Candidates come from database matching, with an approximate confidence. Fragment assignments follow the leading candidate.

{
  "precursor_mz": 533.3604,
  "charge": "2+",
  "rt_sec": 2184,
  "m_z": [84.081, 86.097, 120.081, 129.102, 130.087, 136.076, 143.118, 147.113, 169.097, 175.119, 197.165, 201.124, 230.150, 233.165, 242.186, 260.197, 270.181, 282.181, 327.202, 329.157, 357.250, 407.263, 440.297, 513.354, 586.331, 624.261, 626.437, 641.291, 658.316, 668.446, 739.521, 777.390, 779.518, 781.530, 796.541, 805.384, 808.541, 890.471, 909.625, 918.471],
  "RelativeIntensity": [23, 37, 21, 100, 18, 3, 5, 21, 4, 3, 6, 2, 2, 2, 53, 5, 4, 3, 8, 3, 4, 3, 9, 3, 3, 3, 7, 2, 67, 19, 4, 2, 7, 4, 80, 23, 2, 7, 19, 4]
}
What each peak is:
m/z 147.113: y(1)
m/z 260.197: y(2)
m/z 357.250: y(3)
m/z 513.354: y(4)
m/z 626.437: y(5)
m/z 739.521: y(6)
m/z 796.541: y(7)
m/z 909.625: y(8)
m/z 270.181: b(2)
m/z 327.202: b(3)
m/z 130.087: y(1)-NH3
m/z 779.518: y(7)-NH3
m/z 129.102: a(1)
m/z 242.186: a(2)
m/z 440.297: int(GLLR)
m/z 84.081: Imm-K-NH3
m/z 86.097: Imm-L/I
Peptide matches:
- [Carbamidomethyl]-VIGLLRPLK	0.90
Modifications: carbamidomethylation on the N-terminus
Theoretical neutral mass: 1064.7070 Da
Matched intensity: 68%
Bond coverage: 8 of 8
Protein: Titin (Ttn, A2ASS6)
Organism: Mus musculus
Precursor neutral mass: 1064.706 Da
Order taken from the database: none

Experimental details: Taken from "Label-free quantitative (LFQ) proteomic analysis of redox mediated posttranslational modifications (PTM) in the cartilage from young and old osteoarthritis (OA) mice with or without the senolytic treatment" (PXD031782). The analysed material came from Mus musculus. The sample: strain: C57BL/6; material: knee joint cartilage; health: osteoarthritis (anterior cruciate ligament transection). The digesting enzyme was trypsin. Instrument used: Q Exactive HF.